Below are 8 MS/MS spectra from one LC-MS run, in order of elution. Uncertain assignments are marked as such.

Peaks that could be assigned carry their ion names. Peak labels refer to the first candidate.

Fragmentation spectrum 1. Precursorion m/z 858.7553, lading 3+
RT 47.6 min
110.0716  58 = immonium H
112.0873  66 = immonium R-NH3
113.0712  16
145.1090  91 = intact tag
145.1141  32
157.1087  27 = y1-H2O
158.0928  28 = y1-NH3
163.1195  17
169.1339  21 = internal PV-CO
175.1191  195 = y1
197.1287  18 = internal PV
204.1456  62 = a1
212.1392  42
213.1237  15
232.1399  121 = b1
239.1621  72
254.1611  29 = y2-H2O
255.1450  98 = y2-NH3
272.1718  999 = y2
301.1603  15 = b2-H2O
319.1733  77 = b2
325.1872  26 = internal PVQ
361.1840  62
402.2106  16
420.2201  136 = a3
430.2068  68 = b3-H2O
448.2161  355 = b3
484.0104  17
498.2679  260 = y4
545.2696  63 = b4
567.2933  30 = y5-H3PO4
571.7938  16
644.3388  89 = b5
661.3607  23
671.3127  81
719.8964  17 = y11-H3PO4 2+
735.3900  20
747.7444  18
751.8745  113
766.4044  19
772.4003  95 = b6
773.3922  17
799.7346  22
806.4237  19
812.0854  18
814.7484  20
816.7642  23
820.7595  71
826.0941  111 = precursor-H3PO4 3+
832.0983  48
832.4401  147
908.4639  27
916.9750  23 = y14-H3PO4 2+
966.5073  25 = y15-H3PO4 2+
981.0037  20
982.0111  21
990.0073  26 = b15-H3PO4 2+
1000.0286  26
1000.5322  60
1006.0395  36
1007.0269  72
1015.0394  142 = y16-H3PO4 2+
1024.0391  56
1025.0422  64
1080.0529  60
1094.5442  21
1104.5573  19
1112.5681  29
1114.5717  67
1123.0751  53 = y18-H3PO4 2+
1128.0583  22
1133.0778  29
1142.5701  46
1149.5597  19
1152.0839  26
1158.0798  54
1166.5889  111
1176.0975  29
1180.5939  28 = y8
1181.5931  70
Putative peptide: (+144.10)-SSEPVQHEENIRK(+144.10)SS(+79.97)PEPR
Probability correct: 95%
Explained intensity: 64%

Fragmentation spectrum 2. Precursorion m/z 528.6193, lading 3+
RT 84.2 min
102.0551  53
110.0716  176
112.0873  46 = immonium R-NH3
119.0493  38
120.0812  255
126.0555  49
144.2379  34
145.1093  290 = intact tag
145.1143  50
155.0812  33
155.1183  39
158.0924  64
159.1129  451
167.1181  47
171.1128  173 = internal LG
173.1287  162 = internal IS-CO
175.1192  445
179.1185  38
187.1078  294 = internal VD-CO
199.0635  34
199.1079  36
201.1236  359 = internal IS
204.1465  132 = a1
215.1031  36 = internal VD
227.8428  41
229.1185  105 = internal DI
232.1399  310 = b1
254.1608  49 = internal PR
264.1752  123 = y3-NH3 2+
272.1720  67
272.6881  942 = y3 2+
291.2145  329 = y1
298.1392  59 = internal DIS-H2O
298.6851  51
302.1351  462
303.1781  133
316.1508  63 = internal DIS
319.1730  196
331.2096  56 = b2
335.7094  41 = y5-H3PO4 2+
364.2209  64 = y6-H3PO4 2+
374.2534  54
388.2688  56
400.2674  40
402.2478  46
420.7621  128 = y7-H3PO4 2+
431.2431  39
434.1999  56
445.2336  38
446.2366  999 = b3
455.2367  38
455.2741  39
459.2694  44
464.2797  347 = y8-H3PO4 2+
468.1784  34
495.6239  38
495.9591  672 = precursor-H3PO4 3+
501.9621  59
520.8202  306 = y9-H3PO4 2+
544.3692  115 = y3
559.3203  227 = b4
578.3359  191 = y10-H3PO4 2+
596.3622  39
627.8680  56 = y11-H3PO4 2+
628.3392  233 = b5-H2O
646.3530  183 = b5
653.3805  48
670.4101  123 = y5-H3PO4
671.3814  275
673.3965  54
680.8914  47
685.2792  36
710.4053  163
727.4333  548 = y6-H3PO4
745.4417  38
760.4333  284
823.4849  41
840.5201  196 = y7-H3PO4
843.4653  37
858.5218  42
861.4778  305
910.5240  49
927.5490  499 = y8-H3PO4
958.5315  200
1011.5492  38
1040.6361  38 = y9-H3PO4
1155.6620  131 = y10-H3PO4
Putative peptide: (+144.10)-SVDISLGGS(+79.97)PRK(+144.10)
Probability correct: 99%
Explained intensity: 63%

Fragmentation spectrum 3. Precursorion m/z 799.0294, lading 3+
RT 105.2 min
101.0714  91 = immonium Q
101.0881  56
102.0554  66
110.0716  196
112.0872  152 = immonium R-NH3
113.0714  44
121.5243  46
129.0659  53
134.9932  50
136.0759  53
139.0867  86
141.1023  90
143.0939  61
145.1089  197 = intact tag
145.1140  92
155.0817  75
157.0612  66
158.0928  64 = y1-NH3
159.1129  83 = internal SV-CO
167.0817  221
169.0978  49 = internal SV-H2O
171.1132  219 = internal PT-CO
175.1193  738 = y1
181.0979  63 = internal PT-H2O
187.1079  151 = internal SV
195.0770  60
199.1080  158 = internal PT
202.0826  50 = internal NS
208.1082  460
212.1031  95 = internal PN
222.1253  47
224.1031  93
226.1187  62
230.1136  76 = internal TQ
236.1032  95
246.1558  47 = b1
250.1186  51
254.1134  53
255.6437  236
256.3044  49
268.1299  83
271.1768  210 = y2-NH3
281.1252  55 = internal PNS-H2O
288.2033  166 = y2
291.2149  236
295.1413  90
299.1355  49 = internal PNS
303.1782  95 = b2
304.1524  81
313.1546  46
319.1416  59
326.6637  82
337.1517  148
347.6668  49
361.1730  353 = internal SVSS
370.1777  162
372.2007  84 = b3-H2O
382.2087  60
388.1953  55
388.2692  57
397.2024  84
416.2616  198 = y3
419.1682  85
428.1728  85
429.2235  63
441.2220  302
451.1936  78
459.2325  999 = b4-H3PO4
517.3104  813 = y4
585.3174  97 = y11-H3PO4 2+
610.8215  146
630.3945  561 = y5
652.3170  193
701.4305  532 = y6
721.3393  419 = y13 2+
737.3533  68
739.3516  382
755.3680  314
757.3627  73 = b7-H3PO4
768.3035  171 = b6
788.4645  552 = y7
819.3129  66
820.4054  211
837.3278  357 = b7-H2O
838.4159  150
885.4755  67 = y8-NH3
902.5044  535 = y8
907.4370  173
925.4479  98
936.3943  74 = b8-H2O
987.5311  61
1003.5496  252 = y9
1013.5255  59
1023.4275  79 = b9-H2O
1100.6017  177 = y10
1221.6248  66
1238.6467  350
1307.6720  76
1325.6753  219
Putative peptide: (+144.10)-TGSS(+79.97)PNSVSSS(+79.97)PTNSAITQLR
Probability correct: 50%
Competing matches: (+144.10)-TGS(+79.97)SPNSVSSS(+79.97)PTNSAITQLR, probability 25%; (+144.10)-TGSS(+79.97)PNS(+79.97)VSSSPTNSAITQLR, probability 5%; (+144.10)-TGSS(+79.97)PNSVS(+79.97)SSPTNSAITQLR, probability 5%
Too few site-determining ions to place the modification firmly.

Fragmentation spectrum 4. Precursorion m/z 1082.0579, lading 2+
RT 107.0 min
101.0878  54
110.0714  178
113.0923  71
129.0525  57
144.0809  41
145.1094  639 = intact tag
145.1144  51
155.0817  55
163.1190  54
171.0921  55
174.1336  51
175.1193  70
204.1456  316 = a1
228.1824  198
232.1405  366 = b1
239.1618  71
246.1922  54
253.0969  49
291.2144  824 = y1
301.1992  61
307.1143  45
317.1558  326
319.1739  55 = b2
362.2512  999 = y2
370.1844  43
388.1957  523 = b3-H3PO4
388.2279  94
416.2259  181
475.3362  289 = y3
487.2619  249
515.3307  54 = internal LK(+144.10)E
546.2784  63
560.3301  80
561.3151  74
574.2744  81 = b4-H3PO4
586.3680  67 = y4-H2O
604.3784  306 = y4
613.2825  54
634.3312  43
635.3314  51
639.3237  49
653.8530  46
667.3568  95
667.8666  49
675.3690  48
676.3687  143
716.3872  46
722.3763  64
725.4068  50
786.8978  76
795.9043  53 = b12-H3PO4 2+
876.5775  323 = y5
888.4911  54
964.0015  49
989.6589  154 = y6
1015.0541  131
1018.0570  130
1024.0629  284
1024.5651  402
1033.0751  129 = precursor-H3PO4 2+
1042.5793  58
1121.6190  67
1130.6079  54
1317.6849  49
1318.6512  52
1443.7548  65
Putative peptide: (+144.10)-SSS(+79.97)WGSTEQLK(+144.10)EIAK(+144.10)
Probability correct: 80%
Competing matches: (+144.10)-SSSWGS(+79.97)TEQLK(+144.10)EIAK(+144.10), probability 15%
Too few site-determining ions to place the modification firmly.

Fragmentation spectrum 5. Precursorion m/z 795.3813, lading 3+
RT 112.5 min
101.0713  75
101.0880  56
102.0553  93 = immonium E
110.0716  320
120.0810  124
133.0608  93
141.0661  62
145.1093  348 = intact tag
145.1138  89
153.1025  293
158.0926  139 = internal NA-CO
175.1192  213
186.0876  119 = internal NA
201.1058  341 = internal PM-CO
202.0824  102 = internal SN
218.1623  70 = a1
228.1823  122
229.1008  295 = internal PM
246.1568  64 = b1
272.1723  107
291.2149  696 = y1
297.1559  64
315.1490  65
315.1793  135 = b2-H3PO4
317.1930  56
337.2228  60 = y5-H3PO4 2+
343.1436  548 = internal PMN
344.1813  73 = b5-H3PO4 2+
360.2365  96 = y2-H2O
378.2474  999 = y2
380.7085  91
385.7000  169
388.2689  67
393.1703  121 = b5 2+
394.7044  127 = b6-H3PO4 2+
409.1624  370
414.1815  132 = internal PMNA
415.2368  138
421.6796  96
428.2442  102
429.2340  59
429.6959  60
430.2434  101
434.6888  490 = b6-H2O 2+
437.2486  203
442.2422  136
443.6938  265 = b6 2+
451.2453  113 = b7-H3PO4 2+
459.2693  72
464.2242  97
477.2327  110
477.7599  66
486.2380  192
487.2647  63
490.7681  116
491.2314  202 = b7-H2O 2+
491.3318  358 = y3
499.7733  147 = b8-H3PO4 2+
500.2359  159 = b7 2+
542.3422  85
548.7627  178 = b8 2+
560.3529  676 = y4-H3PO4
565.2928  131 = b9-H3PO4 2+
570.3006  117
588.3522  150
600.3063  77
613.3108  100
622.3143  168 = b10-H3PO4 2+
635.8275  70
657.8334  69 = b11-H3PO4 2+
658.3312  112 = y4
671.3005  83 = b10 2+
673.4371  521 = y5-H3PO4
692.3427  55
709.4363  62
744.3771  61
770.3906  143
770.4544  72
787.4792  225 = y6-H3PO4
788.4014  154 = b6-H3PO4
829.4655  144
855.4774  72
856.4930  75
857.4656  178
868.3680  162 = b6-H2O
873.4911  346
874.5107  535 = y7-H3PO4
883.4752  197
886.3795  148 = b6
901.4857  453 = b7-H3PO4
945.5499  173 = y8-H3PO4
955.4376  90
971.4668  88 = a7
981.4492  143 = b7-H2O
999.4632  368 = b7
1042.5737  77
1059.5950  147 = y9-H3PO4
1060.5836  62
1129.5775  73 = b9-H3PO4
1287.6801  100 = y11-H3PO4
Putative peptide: (+144.10)-TS(+79.97)SRETIPMNASNLS(+79.97)LSK(+144.10)
Probability correct: 70%
Competing matches: (+144.10)-TSS(+79.97)RETIPMNASNLS(+79.97)LSK(+144.10), probability 25%
Too few site-determining ions to place the modification firmly.

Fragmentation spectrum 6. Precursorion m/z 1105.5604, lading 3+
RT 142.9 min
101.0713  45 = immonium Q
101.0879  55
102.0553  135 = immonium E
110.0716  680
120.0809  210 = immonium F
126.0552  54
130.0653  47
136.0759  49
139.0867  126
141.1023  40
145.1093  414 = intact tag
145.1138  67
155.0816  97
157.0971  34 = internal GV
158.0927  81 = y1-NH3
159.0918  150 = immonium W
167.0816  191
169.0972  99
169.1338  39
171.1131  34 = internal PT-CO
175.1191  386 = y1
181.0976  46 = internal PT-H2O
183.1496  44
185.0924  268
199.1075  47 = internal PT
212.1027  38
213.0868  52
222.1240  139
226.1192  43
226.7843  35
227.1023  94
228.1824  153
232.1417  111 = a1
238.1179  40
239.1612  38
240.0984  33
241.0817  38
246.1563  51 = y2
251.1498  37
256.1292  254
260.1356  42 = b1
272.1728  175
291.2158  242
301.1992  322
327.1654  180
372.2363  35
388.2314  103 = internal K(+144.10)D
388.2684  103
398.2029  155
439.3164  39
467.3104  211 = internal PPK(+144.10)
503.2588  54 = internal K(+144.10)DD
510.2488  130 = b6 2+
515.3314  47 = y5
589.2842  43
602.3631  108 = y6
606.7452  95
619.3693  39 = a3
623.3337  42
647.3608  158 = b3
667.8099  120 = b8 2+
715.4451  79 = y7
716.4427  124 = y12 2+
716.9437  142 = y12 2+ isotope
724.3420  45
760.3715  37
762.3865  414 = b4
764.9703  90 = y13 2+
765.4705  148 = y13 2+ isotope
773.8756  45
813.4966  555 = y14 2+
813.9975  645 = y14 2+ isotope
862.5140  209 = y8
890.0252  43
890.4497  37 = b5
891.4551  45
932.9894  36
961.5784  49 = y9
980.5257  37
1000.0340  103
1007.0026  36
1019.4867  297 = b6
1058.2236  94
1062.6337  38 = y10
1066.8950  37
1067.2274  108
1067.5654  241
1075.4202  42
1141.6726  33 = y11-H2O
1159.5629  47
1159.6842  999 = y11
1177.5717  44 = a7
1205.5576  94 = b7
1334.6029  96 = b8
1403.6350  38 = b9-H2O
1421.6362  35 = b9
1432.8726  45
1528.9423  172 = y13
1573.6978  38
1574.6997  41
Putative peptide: (+144.10)-DK(+144.10)DDQEWESTS(+79.97)PPK(+144.10)PTVFISGVIAR
Probability correct: 80%
Competing matches: (+144.10)-DK(+144.10)DDQEWEST(+79.97)SPPK(+144.10)PTVFISGVIAR, probability 10%
Too few site-determining ions to place the modification firmly.

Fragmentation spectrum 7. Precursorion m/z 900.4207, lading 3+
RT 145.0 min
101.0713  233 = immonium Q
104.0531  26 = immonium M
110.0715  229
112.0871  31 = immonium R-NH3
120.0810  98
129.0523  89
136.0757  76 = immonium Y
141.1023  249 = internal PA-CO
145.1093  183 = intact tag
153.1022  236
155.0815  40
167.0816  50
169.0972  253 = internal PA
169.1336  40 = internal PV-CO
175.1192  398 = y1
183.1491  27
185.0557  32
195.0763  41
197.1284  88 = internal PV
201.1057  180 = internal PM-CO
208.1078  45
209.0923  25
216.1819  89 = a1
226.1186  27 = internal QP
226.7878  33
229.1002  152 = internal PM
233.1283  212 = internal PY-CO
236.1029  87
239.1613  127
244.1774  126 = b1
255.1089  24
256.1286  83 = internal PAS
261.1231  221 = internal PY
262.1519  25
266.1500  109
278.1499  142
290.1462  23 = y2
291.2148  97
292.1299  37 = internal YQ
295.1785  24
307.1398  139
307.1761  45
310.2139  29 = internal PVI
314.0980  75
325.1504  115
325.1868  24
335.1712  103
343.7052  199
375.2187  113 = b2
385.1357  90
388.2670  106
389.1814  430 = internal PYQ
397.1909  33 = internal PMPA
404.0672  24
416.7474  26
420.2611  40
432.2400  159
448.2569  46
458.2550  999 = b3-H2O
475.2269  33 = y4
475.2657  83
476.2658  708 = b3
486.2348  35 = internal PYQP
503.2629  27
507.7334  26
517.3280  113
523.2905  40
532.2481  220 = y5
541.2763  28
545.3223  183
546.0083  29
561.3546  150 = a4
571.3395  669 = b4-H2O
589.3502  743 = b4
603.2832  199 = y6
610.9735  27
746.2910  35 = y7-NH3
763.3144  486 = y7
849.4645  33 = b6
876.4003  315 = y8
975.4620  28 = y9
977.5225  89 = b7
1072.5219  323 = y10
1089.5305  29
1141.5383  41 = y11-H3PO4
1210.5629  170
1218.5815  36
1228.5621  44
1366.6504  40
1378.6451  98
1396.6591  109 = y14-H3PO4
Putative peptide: (+144.10)-VMTIPYQPMPASS(+79.97)PVIC(+57.02)AGGQDR
Probability correct: 85%
Competing matches: (+144.10)-VMTIPYQPMPAS(+79.97)SPVIC(+57.02)AGGQDR, probability 10%
Too few site-determining ions to place the modification firmly.
Explained intensity: 70%

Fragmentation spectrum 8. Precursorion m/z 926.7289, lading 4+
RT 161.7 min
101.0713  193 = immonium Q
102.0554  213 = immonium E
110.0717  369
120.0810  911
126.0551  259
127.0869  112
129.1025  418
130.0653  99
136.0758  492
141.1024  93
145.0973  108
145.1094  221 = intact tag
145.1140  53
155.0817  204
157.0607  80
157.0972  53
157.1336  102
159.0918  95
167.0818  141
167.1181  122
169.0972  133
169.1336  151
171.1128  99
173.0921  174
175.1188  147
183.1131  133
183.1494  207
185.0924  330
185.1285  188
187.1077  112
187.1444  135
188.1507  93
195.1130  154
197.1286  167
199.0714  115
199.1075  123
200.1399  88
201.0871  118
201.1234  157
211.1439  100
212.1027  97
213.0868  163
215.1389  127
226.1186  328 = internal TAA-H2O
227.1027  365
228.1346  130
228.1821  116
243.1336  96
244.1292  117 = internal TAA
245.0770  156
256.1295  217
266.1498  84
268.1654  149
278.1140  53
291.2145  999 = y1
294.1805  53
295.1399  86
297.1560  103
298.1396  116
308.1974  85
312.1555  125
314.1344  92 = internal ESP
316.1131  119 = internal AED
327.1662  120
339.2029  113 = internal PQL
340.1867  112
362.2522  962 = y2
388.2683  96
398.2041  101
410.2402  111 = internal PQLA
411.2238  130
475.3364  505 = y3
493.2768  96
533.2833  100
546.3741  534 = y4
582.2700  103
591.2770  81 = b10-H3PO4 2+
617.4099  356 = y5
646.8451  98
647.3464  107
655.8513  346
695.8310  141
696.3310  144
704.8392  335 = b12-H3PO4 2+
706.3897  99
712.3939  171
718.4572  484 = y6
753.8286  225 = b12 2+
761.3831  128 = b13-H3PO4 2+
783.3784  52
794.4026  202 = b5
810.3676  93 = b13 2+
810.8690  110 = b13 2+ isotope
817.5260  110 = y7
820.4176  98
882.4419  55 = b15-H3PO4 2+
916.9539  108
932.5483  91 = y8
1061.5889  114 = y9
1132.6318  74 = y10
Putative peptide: (+144.10)-RLS(+79.97)NVSSSGS(+79.97)INLLESPQLATLAEDVTAALAK(+144.10)
Probability correct: 15%
Competing matches: (+144.10)-RLS(+79.97)NVSSS(+79.97)GSINLLESPQLATLAEDVTAALAK(+144.10), probability 10%; (+144.10)-RLS(+79.97)NVSS(+79.97)SGSINLLESPQLATLAEDVTAALAK(+144.10), probability 10%; (+144.10)-RLSNVSSS(+79.97)GS(+79.97)INLLESPQLATLAEDVTAALAK(+144.10), probability 10%
Too few site-determining ions to place the modification firmly.

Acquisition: The biological source of the sample is Mus musculus. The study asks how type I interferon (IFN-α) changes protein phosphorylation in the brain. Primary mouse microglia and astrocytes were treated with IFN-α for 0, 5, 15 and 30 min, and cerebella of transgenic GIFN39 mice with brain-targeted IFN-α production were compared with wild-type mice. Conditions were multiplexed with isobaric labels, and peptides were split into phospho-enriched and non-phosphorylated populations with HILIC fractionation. The sample: material: primary astrocytes; extract: singly phosphorylated peptides; fraction: 2. Peptides were produced with trypsin as the protease. Instrument for these spectra: Q Exactive.